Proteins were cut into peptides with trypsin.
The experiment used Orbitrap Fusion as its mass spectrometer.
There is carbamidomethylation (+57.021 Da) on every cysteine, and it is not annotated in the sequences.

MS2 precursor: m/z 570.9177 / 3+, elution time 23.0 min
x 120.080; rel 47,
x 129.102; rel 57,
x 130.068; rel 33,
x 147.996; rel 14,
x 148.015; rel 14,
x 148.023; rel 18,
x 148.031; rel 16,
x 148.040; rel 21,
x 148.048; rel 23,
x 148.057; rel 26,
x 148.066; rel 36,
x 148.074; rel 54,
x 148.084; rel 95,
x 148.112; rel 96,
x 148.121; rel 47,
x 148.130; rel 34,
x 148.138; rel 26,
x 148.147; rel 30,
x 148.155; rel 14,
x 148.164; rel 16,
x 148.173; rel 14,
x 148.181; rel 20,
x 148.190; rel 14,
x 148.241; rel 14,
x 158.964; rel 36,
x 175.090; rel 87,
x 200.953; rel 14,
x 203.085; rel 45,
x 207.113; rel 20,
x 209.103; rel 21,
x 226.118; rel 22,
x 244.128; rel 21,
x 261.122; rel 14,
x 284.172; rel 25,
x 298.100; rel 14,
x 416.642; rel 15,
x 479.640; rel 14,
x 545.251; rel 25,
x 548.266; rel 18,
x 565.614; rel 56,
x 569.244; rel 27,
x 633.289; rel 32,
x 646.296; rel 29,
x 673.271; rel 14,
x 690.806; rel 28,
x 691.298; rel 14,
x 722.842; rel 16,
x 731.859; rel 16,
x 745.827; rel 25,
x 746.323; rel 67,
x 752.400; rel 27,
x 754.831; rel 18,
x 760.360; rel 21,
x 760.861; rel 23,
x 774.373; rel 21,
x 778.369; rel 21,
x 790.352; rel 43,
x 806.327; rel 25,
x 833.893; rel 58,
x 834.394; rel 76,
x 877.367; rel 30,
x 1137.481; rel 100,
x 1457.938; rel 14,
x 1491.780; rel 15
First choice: MAQDKPYACTTCHK
Chance of being right: 99%
Modified residues: only the fixed ones
Molecular formula: C70H111N21O23S3
Monoisotopic mass: 1709.7324 Da
Precursor error: -0.6 ppm
Share of listed intensity explained: 33%
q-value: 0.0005
Observed mass: 1709.731 Da
Order not fixed by the main ion series: P6-Y7, T11-C12, H13-K14
Marked peaks: 284.172 -> y2; 545.251 -> y4; 646.296 -> y5; 806.327 -> y6; 877.367 -> y7; 1137.481 -> y9; 569.244 -> y9^2; 633.289 -> y10^2; 690.806 -> y11^2; 754.831 -> y12^2; 790.352 -> y13^2; 203.085 -> b2; 129.102 -> y1-H2O; 745.827 -> y12-H2O^2; 746.323 -> y12-NH3^2; 175.090 -> a2